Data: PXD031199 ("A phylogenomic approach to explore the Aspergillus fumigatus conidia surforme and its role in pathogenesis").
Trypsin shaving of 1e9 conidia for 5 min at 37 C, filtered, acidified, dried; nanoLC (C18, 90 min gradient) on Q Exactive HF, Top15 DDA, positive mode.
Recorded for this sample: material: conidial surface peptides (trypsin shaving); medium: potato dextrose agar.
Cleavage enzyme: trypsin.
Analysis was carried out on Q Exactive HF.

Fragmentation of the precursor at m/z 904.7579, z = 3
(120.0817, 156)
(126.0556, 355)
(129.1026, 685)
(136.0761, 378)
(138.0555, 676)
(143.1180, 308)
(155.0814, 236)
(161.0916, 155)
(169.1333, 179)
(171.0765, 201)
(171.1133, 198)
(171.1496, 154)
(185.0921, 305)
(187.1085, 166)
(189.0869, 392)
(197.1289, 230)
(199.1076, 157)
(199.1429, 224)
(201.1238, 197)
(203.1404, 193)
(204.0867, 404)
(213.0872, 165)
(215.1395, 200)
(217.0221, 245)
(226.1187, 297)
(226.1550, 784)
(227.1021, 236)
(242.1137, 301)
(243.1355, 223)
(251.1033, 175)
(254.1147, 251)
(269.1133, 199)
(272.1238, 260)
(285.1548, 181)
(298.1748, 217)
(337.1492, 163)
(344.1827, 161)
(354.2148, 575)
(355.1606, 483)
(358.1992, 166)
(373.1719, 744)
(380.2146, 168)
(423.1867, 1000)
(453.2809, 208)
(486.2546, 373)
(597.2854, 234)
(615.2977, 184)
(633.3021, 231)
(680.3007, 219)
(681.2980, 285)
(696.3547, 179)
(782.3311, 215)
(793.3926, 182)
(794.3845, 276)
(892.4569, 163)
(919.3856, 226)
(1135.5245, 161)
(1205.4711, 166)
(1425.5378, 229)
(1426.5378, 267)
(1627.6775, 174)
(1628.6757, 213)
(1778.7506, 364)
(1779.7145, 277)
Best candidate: STTTIEVPKQPPEEEEAHGGGDYGLA
Certainty: 0.60
Also possible: n/a
Precursor neutral mass: 2711.252 Da
Interpreted peaks:
* 203.1404 = y2+
* 1627.6775 = y16+
* 189.0869 = b2+
* 633.3021 = b6+
* 171.0765 = b2-H2O+
* 272.1238 = b3-H2O+
* 373.1719 = b4-H2O+
* 486.2546 = b5-H2O+
* 615.2977 = b6-H2O+
* 696.3547 = b13-NH3++
* 161.0916 = a2+
* 136.0761 = immonium Y
* 1628.6757 = y16+ iso1